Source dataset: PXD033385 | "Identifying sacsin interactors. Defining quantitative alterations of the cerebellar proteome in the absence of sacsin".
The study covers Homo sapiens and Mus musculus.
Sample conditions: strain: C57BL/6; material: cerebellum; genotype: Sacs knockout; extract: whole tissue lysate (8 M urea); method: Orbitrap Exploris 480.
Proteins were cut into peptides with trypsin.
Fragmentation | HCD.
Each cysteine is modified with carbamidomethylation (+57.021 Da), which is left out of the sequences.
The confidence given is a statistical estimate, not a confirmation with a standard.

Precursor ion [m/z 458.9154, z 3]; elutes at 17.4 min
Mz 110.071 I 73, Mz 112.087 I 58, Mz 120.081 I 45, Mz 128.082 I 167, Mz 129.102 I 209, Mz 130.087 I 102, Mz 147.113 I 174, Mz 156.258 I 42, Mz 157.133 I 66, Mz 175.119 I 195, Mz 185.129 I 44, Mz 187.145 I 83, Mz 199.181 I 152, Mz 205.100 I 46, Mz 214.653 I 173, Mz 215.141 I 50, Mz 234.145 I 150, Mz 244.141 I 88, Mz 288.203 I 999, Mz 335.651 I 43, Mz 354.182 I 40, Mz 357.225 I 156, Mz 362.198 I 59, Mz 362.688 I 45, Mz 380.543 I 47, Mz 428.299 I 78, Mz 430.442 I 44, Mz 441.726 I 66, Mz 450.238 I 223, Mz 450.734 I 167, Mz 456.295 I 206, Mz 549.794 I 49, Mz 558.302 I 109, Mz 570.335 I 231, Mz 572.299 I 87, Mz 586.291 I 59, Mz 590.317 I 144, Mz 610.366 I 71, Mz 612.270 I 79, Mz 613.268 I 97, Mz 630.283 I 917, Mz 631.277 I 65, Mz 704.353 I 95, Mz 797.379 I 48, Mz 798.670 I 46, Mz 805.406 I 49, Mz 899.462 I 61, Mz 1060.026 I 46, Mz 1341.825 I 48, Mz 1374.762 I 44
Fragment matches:
112.087  R-NH3 immonium
129.102  y1-H2O
130.087  y1-NH3
147.113  y1
234.145  y2
244.141  b2
357.225  b3
428.299  a4
456.295  b4
570.335  b5
572.299  y5-H2O
590.317  y5
704.353  y6
805.406  y7
First choice: SRLVNTNENLSK
Conf.: 0.99
Modified residues: none
Monoisotopic mass: 1373.7263 Da
Intensity explained: 28%
Species: Mus musculus
Observed mass: 1373.724 Da